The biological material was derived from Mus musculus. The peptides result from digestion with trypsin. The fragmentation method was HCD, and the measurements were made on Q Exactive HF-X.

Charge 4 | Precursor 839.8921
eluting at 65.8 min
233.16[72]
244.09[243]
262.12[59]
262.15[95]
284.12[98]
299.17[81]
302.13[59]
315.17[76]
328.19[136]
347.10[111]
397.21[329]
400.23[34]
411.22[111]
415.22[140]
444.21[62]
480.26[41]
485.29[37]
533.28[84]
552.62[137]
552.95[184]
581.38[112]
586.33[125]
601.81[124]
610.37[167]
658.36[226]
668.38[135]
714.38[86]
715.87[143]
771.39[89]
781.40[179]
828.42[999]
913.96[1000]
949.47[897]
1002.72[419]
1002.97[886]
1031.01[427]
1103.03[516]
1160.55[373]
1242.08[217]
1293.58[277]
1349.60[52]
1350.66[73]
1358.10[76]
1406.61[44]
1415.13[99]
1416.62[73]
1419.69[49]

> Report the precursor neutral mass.
The m/z less the proton mass (1.00728), all multiplied by 4, is 3355.539 Da.

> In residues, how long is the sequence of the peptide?
Length: 30 residues.

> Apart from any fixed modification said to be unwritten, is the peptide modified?
No reportable modification.

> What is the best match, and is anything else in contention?
IDVSINECYDGSYAGNPQDIHRQPGFAFSR (confidence 0.99)

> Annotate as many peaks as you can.
244.09	int NE
262.15	y2
284.12	int DVS-H2O
302.13	int DVS
315.17	int SIN
328.19	b3
347.10	int NEC
397.21	b4-H2O
415.22	b4
444.21	int SINE
480.26	y4
533.28	y9 2+
552.62	y14 3+
552.95	y14 3+ 13C
601.81	y10 2+
658.36	y11 2+
715.87	y12 2+
771.39	b7
781.40	y7
828.42	y14 2+
913.96	y16 2+
949.47	y17 2+
1031.01	y18 2+
1103.03	y20 2+
1160.55	y21 2+
1242.08	y22 2+
1293.58	y23 2+
1349.60	y24-NH3 2+
1358.10	y24 2+
1406.61	y25-NH3 2+
1415.13	y25 2+

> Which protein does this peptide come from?
Polycomb protein Suz12 (Suz12, Q80U70), residues 489 to 518.